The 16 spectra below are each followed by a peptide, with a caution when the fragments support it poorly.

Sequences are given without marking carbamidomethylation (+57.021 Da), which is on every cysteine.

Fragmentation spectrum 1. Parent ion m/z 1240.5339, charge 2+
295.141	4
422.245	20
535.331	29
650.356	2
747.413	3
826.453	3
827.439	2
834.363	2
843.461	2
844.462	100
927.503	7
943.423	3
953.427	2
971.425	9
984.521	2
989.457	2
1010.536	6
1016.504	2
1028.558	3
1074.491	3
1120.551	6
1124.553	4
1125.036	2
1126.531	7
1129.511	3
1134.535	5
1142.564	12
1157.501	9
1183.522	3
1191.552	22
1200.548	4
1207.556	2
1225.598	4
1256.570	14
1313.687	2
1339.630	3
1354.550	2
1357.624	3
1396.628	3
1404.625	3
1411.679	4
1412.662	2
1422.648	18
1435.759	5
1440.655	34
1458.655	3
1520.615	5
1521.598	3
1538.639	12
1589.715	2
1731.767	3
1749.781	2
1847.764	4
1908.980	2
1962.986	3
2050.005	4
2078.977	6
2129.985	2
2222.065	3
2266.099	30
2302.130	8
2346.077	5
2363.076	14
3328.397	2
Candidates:
#1 S(+79.97)FSTGSDLGHWVTT(+79.97)PPDIPGSR(+6.02) (prob. 0.45)
#2 SFS(+79.97)TGSDLGHWVTT(+79.97)PPDIPGSR(+6.02) (prob. 0.40)
#3 SFST(+79.97)GSDLGHWVTT(+79.97)PPDIPGSR(+6.02) (prob. 0.05)
The peaks do not settle the modification site.
Species: Homo sapiens
Annotated peaks (best match):
422.245,y4
535.331,y5
650.356,y6
747.413,y7
826.453,y8-18
827.439,y8-17
834.363,b9-98
844.462,y8
927.503,y9-98
971.425,b10-98
989.457,y18^2
1028.558,y10-98
1074.491,y20-18^2
1126.531,y10
1157.501,b11-98
1191.552,precursor-98^2
1225.598,y11
1256.570,b12-98
1313.687,y12-98
1354.550,b12
1357.624,b13-98
1411.679,y12
1538.639,b14-98
1847.764,b17-98
2078.977,y19

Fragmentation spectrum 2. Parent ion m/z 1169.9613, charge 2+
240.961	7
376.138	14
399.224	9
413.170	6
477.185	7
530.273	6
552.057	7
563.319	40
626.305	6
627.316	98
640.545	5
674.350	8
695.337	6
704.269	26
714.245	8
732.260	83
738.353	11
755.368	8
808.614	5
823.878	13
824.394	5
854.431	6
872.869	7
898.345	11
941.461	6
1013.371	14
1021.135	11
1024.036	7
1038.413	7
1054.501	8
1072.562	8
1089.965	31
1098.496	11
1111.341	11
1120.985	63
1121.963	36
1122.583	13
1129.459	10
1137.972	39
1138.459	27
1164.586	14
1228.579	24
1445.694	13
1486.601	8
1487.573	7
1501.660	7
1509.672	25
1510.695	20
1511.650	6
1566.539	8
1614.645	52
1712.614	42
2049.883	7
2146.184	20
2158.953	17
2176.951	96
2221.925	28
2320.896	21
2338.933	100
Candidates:
#1 YGGDSDHPS(+79.97)DGETSVQPMM(+15.99)TK(+4.03) (prob. 0.85)
#2 YGGDSDHPS(+79.97)DGETSVQPM(+15.99)MTK(+4.03) (prob. 0.05)
The peaks do not settle the modification site.
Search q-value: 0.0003; Species: Homo sapiens
Annotated peaks (best match):
376.138,int PMM(+15.99)
399.224,y3
477.185,int PMM(+15.99)T
563.319,y5-64
627.316,y5
704.269,a7
714.245,b7-18
732.260,b7
738.353,y6-17
755.368,y6
823.878,y15-98^2
854.431,y7
872.869,y15^2
898.345,b9-98
941.461,y8
1013.371,b10-98
1111.341,b10
1120.985,precursor-98^2
1137.972,precursor-64^2
1164.586,y11-64
1228.579,y11
1486.601,b15-98
1509.672,y14-98
1566.539,b15-18
1614.645,b16-98
1712.614,b16
2338.933,precursor

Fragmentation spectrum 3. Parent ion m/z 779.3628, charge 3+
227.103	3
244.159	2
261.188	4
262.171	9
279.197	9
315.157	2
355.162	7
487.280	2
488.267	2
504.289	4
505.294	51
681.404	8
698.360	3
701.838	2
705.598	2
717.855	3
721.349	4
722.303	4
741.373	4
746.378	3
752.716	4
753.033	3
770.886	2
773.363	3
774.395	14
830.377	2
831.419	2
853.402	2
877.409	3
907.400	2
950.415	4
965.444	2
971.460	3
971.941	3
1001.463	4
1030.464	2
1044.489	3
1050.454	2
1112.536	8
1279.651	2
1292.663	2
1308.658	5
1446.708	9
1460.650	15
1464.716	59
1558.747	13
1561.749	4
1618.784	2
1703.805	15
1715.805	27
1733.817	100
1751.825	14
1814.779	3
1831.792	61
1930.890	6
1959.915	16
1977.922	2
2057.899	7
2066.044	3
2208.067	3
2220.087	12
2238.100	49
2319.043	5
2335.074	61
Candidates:
#1 GDR(+6.02)EEEVER(+6.02)PVSS(+79.97)PGDPEQK(+4.03) (prob. 0.85)
#2 GDR(+6.02)EEEVER(+6.02)PVS(+79.97)SPGDPEQK(+4.03) (prob. 0.10)
The peaks do not settle the modification site.
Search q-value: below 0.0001; Species: Homo sapiens
Annotated peaks (best match):
227.103,int PE
261.188,y2-18
262.171,y2-17
279.197,y2
355.162,int PEQ
487.280,y4-18
488.267,y4-17
505.294,y4
698.360,b12^2
722.303,b6
773.363,precursor-18^3
774.395,y7
830.377,b14^2
907.400,b16-18^2
950.415,b8
1001.463,y17^2
1044.489,b19-98^2
1112.536,b9
1308.658,b11
1464.716,b13-98
1561.749,b14-98
1618.784,b15-98
1733.817,b16-98
1814.779,b16-17
1831.792,b16
1959.915,b18-98
2057.899,b18
2066.044,y18-98

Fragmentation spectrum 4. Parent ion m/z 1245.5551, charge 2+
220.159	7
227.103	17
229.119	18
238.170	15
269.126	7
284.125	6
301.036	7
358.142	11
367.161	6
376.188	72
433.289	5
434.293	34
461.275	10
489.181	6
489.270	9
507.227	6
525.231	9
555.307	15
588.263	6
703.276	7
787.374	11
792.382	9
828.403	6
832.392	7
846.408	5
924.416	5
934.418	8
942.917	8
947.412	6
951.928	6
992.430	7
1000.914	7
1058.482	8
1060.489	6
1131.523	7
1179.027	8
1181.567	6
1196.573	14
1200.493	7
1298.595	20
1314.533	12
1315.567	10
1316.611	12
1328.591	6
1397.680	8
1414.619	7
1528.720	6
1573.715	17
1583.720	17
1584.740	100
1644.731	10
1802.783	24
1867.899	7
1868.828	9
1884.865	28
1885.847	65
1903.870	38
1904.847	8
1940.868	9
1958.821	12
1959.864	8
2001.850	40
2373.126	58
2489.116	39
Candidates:
#1 LDFLPEMMVDHCSLNSS(+79.97)PVSK(+4.03) (prob. 0.75)
#2 LDFLPEMMVDHCSLNS(+79.97)SPVSK(+4.03) (prob. 0.10)
The peaks do not settle the modification site.
Species: Homo sapiens
Annotated peaks (best match):
220.159,y2-18
229.119,b2
238.170,y2
358.142,int PEM
376.188,b3
434.293,y4
461.275,a4
489.181,int PEMM
489.270,b4
828.403,b7-18
846.408,b7
992.430,y17-18^2
1131.523,y19^2
1196.573,precursor-98^2
1316.611,y12-98
1328.591,b11
1414.619,y12
1644.731,y14
1802.783,b15
1903.870,y17-98
1958.821,b17-98
2001.850,y17

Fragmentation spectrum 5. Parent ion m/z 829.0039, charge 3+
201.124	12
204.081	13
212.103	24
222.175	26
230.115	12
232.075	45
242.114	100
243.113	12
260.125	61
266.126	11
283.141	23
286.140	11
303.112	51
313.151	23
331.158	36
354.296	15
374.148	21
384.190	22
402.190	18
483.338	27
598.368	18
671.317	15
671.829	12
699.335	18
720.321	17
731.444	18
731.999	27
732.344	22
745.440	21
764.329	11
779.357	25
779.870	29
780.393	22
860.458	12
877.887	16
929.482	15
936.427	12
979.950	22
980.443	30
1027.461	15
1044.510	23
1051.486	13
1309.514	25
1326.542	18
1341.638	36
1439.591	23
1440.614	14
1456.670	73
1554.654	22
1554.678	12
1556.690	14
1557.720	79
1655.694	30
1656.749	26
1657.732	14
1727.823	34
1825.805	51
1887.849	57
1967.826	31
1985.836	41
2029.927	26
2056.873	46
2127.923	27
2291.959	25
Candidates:
#1 TSAAACAVTDLS(+79.97)DDS(+79.97)DFDEK(+4.03)AK(+4.03) (prob. 0.98)
Species: Homo sapiens
Annotated peaks:
201.124,int VT
204.081,int AC-28
212.103,int SAA-18
222.175,y2
230.115,int SAA
232.075,int AC
242.114,b3-18
260.125,b3
303.112,int AAC
313.151,b4-18
331.158,b4
354.296,y3
374.148,int AAAC
384.190,b5-18
402.190,b5
483.338,y4
598.368,y5
720.321,y12-98^2
732.344,b8
745.440,y6
860.458,y7
877.887,y15-98^2
929.482,y8-98
1027.461,y8
1044.510,y9-98
1326.542,y11-98
1439.591,y12-98
1554.654,y13-98
1655.694,y14-98
1825.805,y16-98
1985.836,y17-98
2056.873,y18-98
2127.923,y19-98

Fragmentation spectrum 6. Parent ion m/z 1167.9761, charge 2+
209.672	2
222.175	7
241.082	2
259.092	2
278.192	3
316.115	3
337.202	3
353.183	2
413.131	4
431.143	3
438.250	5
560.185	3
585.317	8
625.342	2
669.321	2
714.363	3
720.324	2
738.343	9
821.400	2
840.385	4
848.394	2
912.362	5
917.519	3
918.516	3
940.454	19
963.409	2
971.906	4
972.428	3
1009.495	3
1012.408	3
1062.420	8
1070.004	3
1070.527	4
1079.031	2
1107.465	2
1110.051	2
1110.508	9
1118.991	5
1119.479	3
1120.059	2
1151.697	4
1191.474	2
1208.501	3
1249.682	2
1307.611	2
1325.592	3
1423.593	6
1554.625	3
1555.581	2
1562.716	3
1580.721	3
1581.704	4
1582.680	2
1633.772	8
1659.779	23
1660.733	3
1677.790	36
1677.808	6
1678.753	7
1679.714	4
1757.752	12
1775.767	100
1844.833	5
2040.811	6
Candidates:
#1 EDGEEPPGTSQTS(+79.97)PEEFTDAK(+4.03) (prob. 0.98)
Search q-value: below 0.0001; Species: Homo sapiens
Annotated peaks:
222.175,y2
241.082,int EE-18
259.092,int EE
316.115,int GEE
337.202,y3
353.183,int PPGT
413.131,b4-18
431.143,b4
438.250,y4
560.185,b5
585.317,y5
714.363,y6
912.362,b9
940.454,y8
1107.465,y9
1118.991,precursor-98^2
1191.474,y10-17
1208.501,y10
1423.593,y12
1580.721,y15-98
1677.790,y16-98
1757.752,y16-18
1775.767,y16

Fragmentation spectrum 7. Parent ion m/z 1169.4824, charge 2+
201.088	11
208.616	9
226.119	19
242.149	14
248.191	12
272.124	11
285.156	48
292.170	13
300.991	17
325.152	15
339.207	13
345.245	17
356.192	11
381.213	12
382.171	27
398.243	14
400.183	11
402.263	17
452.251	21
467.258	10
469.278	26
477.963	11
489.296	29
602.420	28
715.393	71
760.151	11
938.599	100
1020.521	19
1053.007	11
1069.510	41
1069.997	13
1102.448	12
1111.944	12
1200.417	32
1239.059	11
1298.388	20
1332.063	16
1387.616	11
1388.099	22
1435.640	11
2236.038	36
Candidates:
#1 NGILAIEGTGSDVDDDM(+15.99)S(+79.97)GDEK(+4.03) (prob. 0.50)
#2 NGILAIEGTGS(+79.97)DVDDDM(+15.99)SGDEK(+4.03) (prob. 0.05)
The peaks do not settle the modification site.
Annotated peaks (best match):
285.156,b3
381.213,b4-17
398.243,b4
452.251,b5-17
469.278,b5

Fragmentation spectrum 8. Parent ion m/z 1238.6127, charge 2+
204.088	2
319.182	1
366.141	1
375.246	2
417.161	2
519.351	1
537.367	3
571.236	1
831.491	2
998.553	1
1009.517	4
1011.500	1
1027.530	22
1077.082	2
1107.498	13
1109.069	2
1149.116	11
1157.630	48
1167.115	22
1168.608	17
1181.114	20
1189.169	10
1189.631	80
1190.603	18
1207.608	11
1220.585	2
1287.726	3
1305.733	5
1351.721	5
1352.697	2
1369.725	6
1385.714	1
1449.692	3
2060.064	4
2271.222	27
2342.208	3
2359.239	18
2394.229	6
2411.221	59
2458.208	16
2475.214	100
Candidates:
#1 SR(+6.02)S(+79.97)PGPPQVDGTPTM(+15.99)SLER(+6.02)PPR(+6.02) (prob. 0.40)
#2 S(+79.97)R(+6.02)SPGPPQVDGTPTM(+15.99)SLER(+6.02)PPR(+6.02) (prob. 0.20)
The peaks do not settle the modification site.
Annotated peaks (best match):
319.182,b3-98
375.246,y3
417.161,b3
537.367,y4
571.236,b5
1009.517,b10-98
1107.498,b10
1189.631,precursor-98^2
1305.733,y12-64
1351.721,y12-18
1352.697,y12-17
1369.725,y12
2060.064,y19

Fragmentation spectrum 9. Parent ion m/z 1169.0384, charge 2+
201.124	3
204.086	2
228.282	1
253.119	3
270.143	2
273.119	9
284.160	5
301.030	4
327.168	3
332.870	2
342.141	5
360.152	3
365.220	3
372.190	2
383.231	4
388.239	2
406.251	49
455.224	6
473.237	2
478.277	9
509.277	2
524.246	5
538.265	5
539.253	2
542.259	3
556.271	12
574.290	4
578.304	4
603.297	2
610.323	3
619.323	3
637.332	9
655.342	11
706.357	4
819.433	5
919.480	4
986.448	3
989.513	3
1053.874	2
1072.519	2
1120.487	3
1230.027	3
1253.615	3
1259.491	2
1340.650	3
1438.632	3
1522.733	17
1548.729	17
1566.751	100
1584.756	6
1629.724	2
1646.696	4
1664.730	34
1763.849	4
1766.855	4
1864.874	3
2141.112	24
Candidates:
#1 SGQSLTVPESTYTS(+79.97)IQGDPQR(+6.02) (prob. 0.95)
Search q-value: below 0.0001; Species: Homo sapiens
Annotated peaks:
201.124,int SL
273.119,b3
342.141,b4-18
360.152,b4
388.239,y3-18
406.251,y3
455.224,b5-18
473.237,b5
556.271,b6-18
574.290,b6
578.304,y5
655.342,b7-18
706.357,y6
819.433,y7
986.448,y8
989.513,y9-98
1253.615,y11-98
1340.650,y12-98
1438.632,y12
1566.751,y14-98
1646.696,y14-18
1664.730,y14
1766.855,y16-98
1864.874,y16

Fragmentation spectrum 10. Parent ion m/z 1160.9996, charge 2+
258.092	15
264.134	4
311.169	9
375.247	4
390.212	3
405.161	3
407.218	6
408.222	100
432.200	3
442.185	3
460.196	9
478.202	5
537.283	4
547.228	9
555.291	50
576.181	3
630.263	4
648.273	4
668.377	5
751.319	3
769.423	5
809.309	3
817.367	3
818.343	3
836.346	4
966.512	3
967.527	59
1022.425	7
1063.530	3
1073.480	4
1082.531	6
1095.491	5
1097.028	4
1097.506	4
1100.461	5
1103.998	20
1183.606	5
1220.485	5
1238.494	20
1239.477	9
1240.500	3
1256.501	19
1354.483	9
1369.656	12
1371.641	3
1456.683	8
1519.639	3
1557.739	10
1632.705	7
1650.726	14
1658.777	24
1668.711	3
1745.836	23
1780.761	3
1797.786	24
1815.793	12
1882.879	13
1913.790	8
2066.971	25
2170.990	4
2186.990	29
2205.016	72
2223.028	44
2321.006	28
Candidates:
#1 S(+79.97)SPSHSTTSGETDPTTIFPCK(+4.03) (prob. 0.85)
#2 SS(+79.97)PSHSTTSGETDPTTIFPCK(+4.03) (prob. 0.15)
The peaks do not settle the modification site.
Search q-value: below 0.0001; Species: Homo sapiens
Annotated peaks (best match):
258.092,int PC
311.169,y2
390.212,y3-18
405.161,int FPC
408.222,y3
478.202,b5-98
537.283,y4-18
555.291,y4
576.181,b5
668.377,y5
769.423,y6
967.527,y8
1183.606,y10
1239.477,b12
1256.501,b13-98
1354.483,b13
1369.656,y12
1456.683,y13
1557.739,y14
1658.777,y15
1668.711,b17-98
1745.836,y16
1815.793,b18-98
1882.879,y17
1913.790,b18
2066.971,y19
2321.006,precursor

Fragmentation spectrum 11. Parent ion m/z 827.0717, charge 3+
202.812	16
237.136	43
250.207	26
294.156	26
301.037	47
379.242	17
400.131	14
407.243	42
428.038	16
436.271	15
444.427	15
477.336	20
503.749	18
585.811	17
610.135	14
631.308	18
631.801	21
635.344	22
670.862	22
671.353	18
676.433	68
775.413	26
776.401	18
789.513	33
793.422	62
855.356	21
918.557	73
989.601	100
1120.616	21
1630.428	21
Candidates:
#1 VHGLPTTSPS(+79.97)GMNMAELAQQVVK(+4.03) (prob. 0.85)
#2 VHGLPTTS(+79.97)PSGMNMAELAQQVVK(+4.03) (prob. 0.10)
The peaks do not settle the modification site.
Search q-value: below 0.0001; Species: Homo sapiens
Annotated peaks (best match):
237.136,b2
250.207,y2
294.156,b3
407.243,b4
477.336,y4
631.308,b13-98^2
676.433,y6
775.413,b8-18
789.513,y7
793.422,b8
918.557,y8
989.601,y9
1120.616,y10

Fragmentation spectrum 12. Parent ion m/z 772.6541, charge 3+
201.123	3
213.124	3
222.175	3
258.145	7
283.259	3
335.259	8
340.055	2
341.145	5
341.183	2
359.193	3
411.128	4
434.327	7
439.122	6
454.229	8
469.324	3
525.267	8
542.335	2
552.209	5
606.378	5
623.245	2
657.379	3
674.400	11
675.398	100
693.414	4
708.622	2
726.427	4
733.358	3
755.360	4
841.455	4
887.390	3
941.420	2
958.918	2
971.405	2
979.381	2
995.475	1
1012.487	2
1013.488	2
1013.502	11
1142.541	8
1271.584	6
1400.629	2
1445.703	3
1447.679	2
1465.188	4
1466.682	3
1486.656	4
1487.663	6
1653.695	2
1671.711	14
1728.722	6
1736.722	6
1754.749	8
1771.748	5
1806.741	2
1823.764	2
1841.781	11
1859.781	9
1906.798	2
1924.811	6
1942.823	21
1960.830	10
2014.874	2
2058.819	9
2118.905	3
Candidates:
#1 TGVTS(+79.97)TSDSEEEGDDQEGEK(+4.03)K(+4.03) (prob. 0.40)
#2 TGVTSTS(+79.97)DSEEEGDDQEGEK(+4.03)K(+4.03) (prob. 0.30)
#3 TGVTST(+79.97)SDSEEEGDDQEGEK(+4.03)K(+4.03) (prob. 0.20)
The peaks do not settle the modification site.
Species: Homo sapiens
Annotated peaks (best match):
258.145,b3
283.259,y2
341.183,b4-18
359.193,b4
469.324,y4
726.427,y6
841.455,y7
979.381,y17^2
1013.502,y9
1142.541,y10
1271.584,y11
1400.629,y12
1487.663,y13
1671.711,y15-18
1859.781,y17-98
1960.830,y18-98
2058.819,y18

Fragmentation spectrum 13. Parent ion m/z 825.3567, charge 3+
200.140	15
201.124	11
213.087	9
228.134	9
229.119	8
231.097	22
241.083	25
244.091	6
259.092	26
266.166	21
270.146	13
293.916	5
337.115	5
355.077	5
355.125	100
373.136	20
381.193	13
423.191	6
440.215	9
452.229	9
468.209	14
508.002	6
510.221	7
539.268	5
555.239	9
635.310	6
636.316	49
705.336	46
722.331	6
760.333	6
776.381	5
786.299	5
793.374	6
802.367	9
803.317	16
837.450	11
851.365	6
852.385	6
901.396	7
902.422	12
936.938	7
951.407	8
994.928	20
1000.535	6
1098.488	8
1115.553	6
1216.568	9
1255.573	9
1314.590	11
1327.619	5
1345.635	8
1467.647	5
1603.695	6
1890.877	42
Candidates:
#1 EENLSTVEEETDYK(+4.03)S(+79.97)PSADDK(+4.03) (prob. 0.99)
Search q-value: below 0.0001; Species: Homo sapiens
Annotated peaks:
200.140,int NL-28
201.124,int LS
228.134,int NL
229.119,int VE
231.097,a2
241.083,b2-18
244.091,int EN
259.092,b2
266.166,y2
355.125,b3-18
373.136,b3
381.193,y3
452.229,y4
468.209,b4-18
539.268,y5
555.239,b5-18
636.316,y6
705.336,y7-98
786.299,y7-17
802.367,y14-98^2
803.317,y7
837.450,y8-98
851.365,y14^2
902.422,b8
951.407,y16^2
994.928,y17^2
1000.535,y9-98
1098.488,y9
1115.553,y10-98
1314.590,y11
1345.635,y12-98
1603.695,y14-98
1890.877,y17-98

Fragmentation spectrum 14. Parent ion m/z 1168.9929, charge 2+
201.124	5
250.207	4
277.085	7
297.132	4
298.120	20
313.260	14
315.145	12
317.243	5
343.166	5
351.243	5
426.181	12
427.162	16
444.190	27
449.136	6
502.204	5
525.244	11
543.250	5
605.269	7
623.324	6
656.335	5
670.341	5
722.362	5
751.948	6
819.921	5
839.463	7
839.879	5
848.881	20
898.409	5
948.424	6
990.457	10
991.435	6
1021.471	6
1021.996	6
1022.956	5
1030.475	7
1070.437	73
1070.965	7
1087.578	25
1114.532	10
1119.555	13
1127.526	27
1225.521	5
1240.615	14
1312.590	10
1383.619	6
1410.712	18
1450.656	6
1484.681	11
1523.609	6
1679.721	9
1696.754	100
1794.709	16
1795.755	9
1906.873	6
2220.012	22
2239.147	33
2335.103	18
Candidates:
#1 QWEVPDTAS(+79.97)ECDSLNSSIGR(+6.02) (prob. 0.85)
Species: Homo sapiens
Annotated peaks:
201.124,int SL
297.132,b2-18
298.120,b2-17
315.145,b2
351.243,y3
426.181,b3-18
427.162,b3-17
444.190,b3
525.244,b4-18
543.250,b4
839.463,y8
848.881,y16-98^2
898.409,y17-98^2
1114.532,y10
1312.590,y12-98
1383.619,y13-98
1484.681,y14-98
1696.754,y16-98
1794.709,y16

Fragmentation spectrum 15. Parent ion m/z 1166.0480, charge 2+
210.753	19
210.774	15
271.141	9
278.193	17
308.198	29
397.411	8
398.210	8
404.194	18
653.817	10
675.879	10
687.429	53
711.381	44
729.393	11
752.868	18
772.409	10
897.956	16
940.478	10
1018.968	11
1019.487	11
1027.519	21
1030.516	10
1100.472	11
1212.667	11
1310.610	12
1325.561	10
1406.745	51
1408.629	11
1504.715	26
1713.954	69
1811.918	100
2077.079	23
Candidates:
#1 SS(+79.97)PPAPPLPPGSGSPGT(+79.97)PQALPR(+6.02) (prob. 0.35)
#2 SS(+79.97)PPAPPLPPGSGS(+79.97)PGTPQALPR(+6.02) (prob. 0.30)
#3 S(+79.97)SPPAPPLPPGSGSPGT(+79.97)PQALPR(+6.02) (prob. 0.10)
#4 S(+79.97)SPPAPPLPPGSGS(+79.97)PGTPQALPR(+6.02) (prob. 0.10)
The peaks do not settle the modification site.
Species: Homo sapiens
Annotated peaks (best match):
278.193,y2
308.198,int PPL
687.429,y6
729.393,b8-98
752.868,y15^2
897.956,y18-17^2
1030.516,y21-17^2
1212.667,y13-98
1310.610,y13
1406.745,y15-98
1504.715,y15
1713.954,y18-98
1811.918,y18
2077.079,y21

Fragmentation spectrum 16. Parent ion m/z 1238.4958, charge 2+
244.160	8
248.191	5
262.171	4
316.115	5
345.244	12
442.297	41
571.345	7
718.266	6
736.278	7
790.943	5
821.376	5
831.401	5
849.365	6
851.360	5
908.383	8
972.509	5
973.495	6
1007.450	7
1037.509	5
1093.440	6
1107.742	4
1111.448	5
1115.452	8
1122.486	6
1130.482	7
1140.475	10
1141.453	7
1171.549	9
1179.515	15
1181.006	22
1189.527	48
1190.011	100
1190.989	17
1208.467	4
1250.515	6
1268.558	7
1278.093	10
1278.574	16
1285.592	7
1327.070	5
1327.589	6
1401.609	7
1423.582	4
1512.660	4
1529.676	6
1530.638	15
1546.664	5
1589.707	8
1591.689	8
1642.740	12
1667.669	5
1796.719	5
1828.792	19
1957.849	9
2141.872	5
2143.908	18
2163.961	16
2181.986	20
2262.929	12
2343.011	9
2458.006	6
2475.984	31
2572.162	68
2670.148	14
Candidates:
#1 FSGEEGEIEDDES(+79.97)GTENR(+6.02)EEK(+4.03) (prob. 0.85)
#2 FSGEEGEIEDDESGT(+79.97)ENR(+6.02)EEK(+4.03) (prob. 0.05)
The peaks do not settle the modification site.
Species: Homo sapiens
Annotated peaks (best match):
262.171,y2-18
316.115,int GEE
571.345,y4
718.266,b7-18
736.278,b7
821.376,a8
849.365,b8
972.509,y8
1093.440,b10
1122.486,y9-17
1189.527,precursor-98^2
1208.467,b11
1250.515,y10-18
1268.558,y10
1285.592,y11-98
1529.676,y13-98
1642.740,y14-98
1828.792,y16-98
1957.849,y17-98
2143.908,y19-98

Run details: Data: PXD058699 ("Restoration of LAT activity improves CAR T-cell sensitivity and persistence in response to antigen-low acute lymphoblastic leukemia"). Taxon: Homo sapiens. Digest: trypsin. Acquisition was done on Q Exactive HF-X. Multiply charged fragments may be listed at their singly charged m/z, since the data were charge-deconvoluted.